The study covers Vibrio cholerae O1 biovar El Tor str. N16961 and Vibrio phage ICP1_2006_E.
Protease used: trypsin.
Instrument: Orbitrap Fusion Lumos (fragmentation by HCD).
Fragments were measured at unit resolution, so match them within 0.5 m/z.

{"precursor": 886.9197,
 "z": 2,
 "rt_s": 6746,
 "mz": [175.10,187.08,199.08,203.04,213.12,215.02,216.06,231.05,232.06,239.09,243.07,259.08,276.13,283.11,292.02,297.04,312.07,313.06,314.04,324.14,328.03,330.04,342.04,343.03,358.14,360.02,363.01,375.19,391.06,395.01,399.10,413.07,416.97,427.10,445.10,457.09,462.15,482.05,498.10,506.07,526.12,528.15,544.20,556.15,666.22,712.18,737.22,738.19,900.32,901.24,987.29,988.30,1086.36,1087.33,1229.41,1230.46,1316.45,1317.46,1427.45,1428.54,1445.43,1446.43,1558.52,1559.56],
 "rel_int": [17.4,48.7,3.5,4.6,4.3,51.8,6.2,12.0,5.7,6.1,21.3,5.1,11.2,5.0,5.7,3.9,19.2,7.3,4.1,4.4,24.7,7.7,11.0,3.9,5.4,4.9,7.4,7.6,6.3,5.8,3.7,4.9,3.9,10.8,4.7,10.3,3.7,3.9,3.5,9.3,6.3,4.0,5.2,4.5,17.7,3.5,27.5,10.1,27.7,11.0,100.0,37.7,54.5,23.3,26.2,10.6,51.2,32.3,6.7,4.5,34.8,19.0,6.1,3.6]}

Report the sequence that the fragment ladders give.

A neutral mass of 1771.825 Da follows from the precursor at m/z 886.9197 with charge 2+.

y series, reading in from the C-terminus, initial value water plus a proton (19.018):
y1 175.10: +156.08 = R
y2 276.13: +101.03 = T
y3 375.19: +99.06 = V
y4 506.07: +130.88 = M
y5 666.22: +160.15 = C(+57.02)
y6 737.22: +71.00 = A
y7 900.32: +163.10 = Y
y8 987.29: +86.97 = S
y9 1086.36: +99.07 = V
y(n) 1229.41: +143.05 = residues left unassigned
y(n) 1316.45: +87.04 = S
y(n) 1445.43: +128.98 = E
y(n) 1558.52: +113.09 = L/I
From the end of the y ladder to the whole peptide (MH+): 214.31 = a gap consistent with D + V, or L/I + T

b ladder, starting at 1.007 for a proton, read from the N-terminus:
b2 215.02: +214.01 = a gap consistent with D + V, or L/I + T
b3 328.03: +113.01 = L/I
b4 457.09: +129.06 = E
b5 544.20: +87.11 = S

Sequence with mass gaps: {214.01}LES{143.05}VSYAC(+57.02)MVTR. Read L as L or I.

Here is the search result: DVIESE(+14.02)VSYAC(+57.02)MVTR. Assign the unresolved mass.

Gap 214.01 -> DV (214.095)
Gap 143.05 -> E(+14.02) (143.058)
The peptide's calculated mass is 1771.812 Da.

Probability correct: 90%
Ion assignments: 175.10 [y1] | 187.08 [a2] | 215.02 [b2] | 259.08 [y2-NH3] | 276.13 [y2] | 328.03 [b3] | 358.14 [y3-NH3] | 375.19 [y3] | 457.09 [b4] | 506.07 [y4] | 526.12 [b5-H2O] | 544.20 [b5] | 666.22 [y5] | 737.22 [y6] | 738.19 [y6+i] | 900.32 [y7] | 901.24 [y7+i] | 987.29 [y8] | 988.30 [y8+i] | 1086.36 [y9] | 1087.33 [y9+i] | 1229.41 [y10] | 1230.46 [y10+i] | 1316.45 [y11] | 1317.46 [y11+i] | 1427.45 [y12-H2O] | 1445.43 [y12] | 1446.43 [y12+i] | 1558.52 [y13] | 1559.56 [y13+i]